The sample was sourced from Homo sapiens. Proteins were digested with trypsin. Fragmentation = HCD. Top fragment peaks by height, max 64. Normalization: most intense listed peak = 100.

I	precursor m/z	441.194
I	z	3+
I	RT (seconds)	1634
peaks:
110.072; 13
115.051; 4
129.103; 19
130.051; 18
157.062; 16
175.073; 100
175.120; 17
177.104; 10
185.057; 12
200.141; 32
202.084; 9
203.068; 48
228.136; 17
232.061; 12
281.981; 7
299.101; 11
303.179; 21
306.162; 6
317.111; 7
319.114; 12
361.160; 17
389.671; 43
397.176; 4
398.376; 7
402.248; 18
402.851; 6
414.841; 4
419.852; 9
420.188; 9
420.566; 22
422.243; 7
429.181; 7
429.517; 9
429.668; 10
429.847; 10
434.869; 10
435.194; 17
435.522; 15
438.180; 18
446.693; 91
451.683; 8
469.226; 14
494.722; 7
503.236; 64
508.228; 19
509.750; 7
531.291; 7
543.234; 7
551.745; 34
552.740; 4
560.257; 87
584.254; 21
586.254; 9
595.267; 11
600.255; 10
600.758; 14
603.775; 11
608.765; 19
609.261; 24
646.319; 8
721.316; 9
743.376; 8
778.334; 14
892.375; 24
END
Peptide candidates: {"DSNINGHDYMR": "99%"}
Chemical formula: C53H80N18O20S | Monoisotopic mass: 1320.5517 Da | Cleavages seen: 10 of 10 | Protein: Kinase D-interacting substrate of 220 kDa (KIDINS220, Q9ULH0) | Location: 825-835 | Measured neutral mass: 1320.560 Da
Explained peaks:
Imm-H 110.072
a2 175.073
y1 175.120
b2-18 185.057
internal NI-28 200.141
internal SN 202.084
b2 203.068
internal NI 228.136
b3-18 299.101
y2 306.162
b3 317.111
y5(2+) 361.160
y6(2+) 389.671
y10(3+) 402.851
precursor-18(3+) 435.194
precursor-17(3+) 435.522
y7-17(2+) 438.180
y7(2+) 446.693
y3 469.226
y8-17(2+) 494.722
y8(2+) 503.236
y9-17(2+) 551.745
y9(2+) 560.257
y4 584.254
y10(2+) 603.775
y5 721.316
y6 778.334
y7 892.375